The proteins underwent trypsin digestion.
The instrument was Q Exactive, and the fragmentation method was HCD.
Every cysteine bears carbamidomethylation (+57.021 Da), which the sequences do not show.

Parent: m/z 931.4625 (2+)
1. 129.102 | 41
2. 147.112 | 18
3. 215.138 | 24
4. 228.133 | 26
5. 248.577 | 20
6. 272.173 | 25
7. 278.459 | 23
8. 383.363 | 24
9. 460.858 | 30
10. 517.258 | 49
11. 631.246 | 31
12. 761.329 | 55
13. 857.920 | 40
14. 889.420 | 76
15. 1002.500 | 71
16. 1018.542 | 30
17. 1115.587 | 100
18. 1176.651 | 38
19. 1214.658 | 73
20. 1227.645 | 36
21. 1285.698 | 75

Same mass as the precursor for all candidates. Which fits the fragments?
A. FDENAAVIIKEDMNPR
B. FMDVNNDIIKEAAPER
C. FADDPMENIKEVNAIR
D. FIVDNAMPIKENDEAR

The answer is A.

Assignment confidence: 0.99
Peak labels: 272.173 = y2, 517.258 = y4, 631.246 = b6-NH3, 761.329 = y6, 857.920 = y15++, 889.420 = y7, 1002.500 = y8, 1115.587 = y9, 1214.658 = y10, 1285.698 = y11